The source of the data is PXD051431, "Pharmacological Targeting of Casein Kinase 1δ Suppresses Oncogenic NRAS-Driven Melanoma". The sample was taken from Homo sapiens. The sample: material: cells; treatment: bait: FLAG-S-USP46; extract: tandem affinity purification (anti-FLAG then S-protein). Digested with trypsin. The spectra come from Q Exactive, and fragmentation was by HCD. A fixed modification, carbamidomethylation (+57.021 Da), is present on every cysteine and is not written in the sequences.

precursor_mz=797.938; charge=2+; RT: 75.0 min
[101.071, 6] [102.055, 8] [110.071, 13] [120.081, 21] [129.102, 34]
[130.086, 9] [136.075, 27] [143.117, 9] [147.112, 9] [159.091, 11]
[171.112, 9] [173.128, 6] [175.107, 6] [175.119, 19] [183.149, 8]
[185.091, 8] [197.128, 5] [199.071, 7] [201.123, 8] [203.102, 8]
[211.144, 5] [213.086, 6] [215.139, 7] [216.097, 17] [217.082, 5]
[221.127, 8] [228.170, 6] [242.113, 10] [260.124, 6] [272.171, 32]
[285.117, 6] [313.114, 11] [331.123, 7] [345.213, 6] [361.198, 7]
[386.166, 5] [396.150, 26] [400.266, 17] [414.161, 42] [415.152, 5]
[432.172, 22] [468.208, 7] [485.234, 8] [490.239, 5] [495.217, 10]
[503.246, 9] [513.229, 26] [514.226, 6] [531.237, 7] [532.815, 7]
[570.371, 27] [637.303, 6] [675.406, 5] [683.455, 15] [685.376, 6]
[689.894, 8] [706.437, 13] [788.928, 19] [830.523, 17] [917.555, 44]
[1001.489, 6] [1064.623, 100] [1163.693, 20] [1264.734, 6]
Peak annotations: 175.119 -> y1 +R, 272.171 -> y2 +P, 400.266 -> y3 +K, 570.371 -> y5 +GL, 683.455 -> y6 +L, 830.523 -> y7 +F, 917.555 -> y8 +S, 1064.623 -> y9 +F, 532.815 -> y9 2+, 1163.693 -> y10 +V, 1264.734 -> y11 +T, 689.894 -> y12 2+ +N, 217.082 -> b2 +ES, 331.123 -> b3 +N, 432.172 -> b4 +T, 531.237 -> b5 +V, 199.071 -> b2-H2O, 313.114 -> b3-H2O, 414.161 -> b4-H2O, 513.229 -> b5-H2O, 102.055 -> a1, 503.246 -> a5, 788.928 -> precursor-H2O 2+, 143.117 -> int. LG-CO, 171.112 -> int. LG, 173.128 -> int. TV-CO, 201.123 -> int. TV, 216.097 -> int. NT, 120.081 -> Imm-F
Proposed peptides:
1) ESNTVFSFLGLKPR	99%
Mods: none
Elemental formula: C73H115N19O21
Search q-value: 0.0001
Measured neutral mass: 1593.861 Da